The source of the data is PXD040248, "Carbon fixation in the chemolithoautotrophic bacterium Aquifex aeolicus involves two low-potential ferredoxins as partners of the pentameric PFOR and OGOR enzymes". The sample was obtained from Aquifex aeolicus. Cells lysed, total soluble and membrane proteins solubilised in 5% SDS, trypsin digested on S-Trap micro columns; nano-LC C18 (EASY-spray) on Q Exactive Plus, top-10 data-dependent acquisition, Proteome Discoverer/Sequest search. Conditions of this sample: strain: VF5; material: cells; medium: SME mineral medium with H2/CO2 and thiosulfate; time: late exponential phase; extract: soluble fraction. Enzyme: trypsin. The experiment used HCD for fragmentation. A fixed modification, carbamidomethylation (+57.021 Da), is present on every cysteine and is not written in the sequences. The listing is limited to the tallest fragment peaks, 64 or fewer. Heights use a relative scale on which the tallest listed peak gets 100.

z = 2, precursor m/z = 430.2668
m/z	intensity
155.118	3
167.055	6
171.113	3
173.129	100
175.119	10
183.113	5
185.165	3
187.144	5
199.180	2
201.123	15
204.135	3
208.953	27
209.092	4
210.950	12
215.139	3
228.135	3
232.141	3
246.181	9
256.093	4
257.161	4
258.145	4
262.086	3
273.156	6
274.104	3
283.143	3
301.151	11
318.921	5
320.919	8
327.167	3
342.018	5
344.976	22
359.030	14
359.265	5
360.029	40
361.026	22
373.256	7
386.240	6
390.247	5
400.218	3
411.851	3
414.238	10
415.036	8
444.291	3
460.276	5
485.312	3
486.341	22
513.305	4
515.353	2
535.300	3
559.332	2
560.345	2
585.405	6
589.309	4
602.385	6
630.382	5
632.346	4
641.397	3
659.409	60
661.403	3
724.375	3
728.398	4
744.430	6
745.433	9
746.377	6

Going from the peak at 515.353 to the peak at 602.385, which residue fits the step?
For a gap of 87.032, the match is serine (S), with residue mass 87.032.

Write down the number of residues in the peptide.
9 residues.

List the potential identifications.
SLGSGVIVK (98%)

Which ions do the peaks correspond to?
173.13 = a2; 183.11 = b2-H2O; 201.12 = b2; 246.18 = y2; 258.15 = b3; 301.15 = int GSGV; 327.17 = b4-H2O; 359.27 = y3; 515.35 = y5; 602.39 = y6; 641.40 = y7-H2O; 659.41 = y7

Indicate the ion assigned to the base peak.
Peak m/z 173.129 -> a2: the first 2 residues (SL), charge 1+, minus CO.

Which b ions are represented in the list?
b2 and b3.

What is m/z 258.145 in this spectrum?
m/z: 258.145 | Ion: b3 | Description: the first 3 residues (SLG), charge 1+